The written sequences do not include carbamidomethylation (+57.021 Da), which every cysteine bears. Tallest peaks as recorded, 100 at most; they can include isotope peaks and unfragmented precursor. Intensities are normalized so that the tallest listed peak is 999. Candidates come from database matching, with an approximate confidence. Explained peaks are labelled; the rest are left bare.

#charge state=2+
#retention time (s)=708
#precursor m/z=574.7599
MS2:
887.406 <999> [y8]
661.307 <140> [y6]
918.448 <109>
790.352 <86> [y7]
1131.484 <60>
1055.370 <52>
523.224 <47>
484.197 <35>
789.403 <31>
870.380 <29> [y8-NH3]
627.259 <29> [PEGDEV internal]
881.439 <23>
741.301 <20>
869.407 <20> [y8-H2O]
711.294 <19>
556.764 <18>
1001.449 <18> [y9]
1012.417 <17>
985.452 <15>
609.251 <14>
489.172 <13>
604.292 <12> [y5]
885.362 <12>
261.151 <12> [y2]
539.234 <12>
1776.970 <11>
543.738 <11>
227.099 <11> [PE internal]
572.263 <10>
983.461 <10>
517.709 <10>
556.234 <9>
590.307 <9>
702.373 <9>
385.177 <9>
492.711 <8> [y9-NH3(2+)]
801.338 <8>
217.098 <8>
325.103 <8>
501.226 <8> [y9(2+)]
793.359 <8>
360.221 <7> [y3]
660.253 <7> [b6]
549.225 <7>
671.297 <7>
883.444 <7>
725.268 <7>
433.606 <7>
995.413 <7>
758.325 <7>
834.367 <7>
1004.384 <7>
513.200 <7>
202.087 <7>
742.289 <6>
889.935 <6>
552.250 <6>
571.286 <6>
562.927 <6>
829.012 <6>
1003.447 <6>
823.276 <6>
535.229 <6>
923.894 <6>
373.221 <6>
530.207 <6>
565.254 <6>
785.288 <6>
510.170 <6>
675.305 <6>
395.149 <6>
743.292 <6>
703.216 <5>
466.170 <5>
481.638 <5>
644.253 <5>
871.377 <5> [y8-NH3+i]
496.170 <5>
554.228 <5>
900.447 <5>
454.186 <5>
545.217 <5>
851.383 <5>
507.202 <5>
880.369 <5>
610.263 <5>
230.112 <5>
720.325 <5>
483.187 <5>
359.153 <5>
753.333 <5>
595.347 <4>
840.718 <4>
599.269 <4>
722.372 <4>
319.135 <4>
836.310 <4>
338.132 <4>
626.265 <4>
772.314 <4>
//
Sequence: FNPEGDEVNK
Posterior probability: 99%
Backbone bonds with an ion: 8 of 9 | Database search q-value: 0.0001 | Species: Periconia digitata | Residues whose order the peaks leave open: N9-K10
Likely co-fragmented peptide: TQESLEEGVR/2 at m/z 574.28, with b2 = 230.112, b3 = 359.153, y6 = 702.373, y7 = 789.403, y8 = 918.448

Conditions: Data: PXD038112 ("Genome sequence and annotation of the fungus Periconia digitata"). Derived from Periconia digitata. Sample details: strain: Y3 (CNCM I-4278); material: mycelium. Proteins were digested with trypsin. The spectra were recorded on timsTOF Pro.